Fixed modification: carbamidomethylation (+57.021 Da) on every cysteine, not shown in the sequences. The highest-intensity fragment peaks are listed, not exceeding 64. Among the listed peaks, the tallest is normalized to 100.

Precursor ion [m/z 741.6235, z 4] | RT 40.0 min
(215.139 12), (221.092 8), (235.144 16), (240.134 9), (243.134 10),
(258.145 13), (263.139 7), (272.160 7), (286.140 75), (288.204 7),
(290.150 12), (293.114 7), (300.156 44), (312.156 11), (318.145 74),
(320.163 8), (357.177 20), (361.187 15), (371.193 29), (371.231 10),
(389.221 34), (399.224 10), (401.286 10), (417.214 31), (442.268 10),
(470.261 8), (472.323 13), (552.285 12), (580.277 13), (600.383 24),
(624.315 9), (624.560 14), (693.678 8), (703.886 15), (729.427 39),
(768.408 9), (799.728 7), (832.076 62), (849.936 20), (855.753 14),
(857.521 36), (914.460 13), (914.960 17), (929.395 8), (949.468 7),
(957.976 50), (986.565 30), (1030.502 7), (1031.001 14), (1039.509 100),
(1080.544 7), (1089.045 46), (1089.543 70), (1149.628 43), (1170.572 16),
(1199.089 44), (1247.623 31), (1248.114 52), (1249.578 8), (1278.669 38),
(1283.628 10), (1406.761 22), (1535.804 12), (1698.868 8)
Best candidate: VGEIAPGYVYSEYEKEYEKEQALIR
Probability: 0.99
Could also be: none close
Theoretical neutral mass: 2962.4600 Da; Explained intensity: 87%; Cleavages seen: 21 of 24; Order not fixed by the main ion series: V1-E3, I24-R25
Matched peaks: 288.20 -> y2; 401.29 -> y3; 472.32 -> y4; 600.38 -> y5; 729.43 -> y6; 857.52 -> y7; 986.57 -> y8; 1149.63 -> y9; 1278.67 -> y10; 1406.76 -> y11; 703.89 -> y11++; 1535.80 -> y12; 768.41 -> y12++; 1698.87 -> y13; 849.94 -> y13++; 914.46 -> y14++; 957.98 -> y15++; 1039.51 -> y16++; 1089.05 -> y17++; 1170.57 -> y18++; 1199.09 -> y19++; 799.73 -> y19+++; 1247.62 -> y20++; 832.08 -> y20+++; 855.75 -> y21+++; 286.14 -> b3; 399.22 -> b4; 470.26 -> b5; 949.47 -> y15-NH3++; 1030.50 -> y16-H2O++; 1031.00 -> y16-NH3++; 258.15 -> a3; 371.23 -> a4; 442.27 -> a5; 215.14 -> internal EI-CO; 221.09 -> internal GY; 235.14 -> internal YV-CO; 243.13 -> internal EI; 263.14 -> internal YV; 293.11 -> internal EY; 300.16 -> internal GEI; 318.15 -> internal PGY; 320.16 -> internal GYV; 371.19 -> internal GEIA; 417.21 -> internal PGYV; 580.28 -> internal PGYVY; 914.96 -> y14++ M+1; 1089.54 -> y17++ M+1; 1248.11 -> y20++ M+1

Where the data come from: In terms of species, the sample is from Sus scrofa domesticus. Decellularized porcine heart extracellular matrix (HEM) hydrogel, used as a scaffold for engineered human cardiac tissues, was profiled by bottom-up proteomics. The design tests reproducibility across production batches from one donor (A#1–A#3) and across different donor hearts (A, B, C). Recorded for this sample: material: decellularized heart extracellular matrix hydrogel. The peptides come from proteins digested with trypsin. Instrument: Q Exactive HF (fragmentation by HCD).